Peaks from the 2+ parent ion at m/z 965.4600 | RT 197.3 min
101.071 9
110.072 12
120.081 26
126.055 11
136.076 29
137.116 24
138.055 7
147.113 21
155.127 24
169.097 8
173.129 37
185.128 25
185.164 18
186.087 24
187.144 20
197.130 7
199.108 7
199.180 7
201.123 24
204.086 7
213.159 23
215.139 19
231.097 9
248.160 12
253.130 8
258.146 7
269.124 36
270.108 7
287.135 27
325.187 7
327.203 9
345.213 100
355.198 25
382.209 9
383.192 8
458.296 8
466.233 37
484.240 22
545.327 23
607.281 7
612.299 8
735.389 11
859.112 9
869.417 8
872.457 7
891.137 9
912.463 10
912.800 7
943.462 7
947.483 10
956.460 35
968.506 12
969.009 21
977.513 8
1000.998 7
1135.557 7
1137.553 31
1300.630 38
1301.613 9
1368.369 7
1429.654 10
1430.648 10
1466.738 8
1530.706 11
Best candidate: QGTLTEYC(+57.02)STLMSLPTK
Posterior probability: 90%
Calculated monoisotopic mass: 1928.9224 Da
Precursor mass error: -8.8 ppm
Measured neutral mass: 1928.905 Da
Order not shown by the fragments: Q1-G2, C8-M12
Peaks accounted for: 147.113 is y1; 248.160 is y2; 345.213 is y3; 458.296 is y4; 545.327 is y5; 1137.553 is y10; 1300.630 is y11; 1429.654 is y12; 1530.706 is y13; 186.087 is b2; 287.135 is b3; 327.203 is y3-18; 269.124 is b3-18; 270.108 is b3-17; 382.209 is b4-18; 383.192 is b4-17; 484.240 is b5-17; 612.299 is b6-18; 101.071 is a1; 956.460 is p-18^2; 173.129 is int. SL-28; 187.144 is int. TL-28; 197.130 is int. TL-18; 199.108 is int. PT; 201.123 is int. SL; 215.139 is int. TL; 231.097 is int. TE; 136.076 is imm Y; 1430.648 is y12 isotope

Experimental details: Source species: Homo sapiens. Sample conditions: material: formalin-fixed paraffin-embedded tumor tissue; clinical group: diffuse large B-cell lymphoma; mixed: patient tumor and super-SILAC cell line standard; extract: tryptic peptides, strong anion exchange fractionation. Acquired with HCD fragmentation.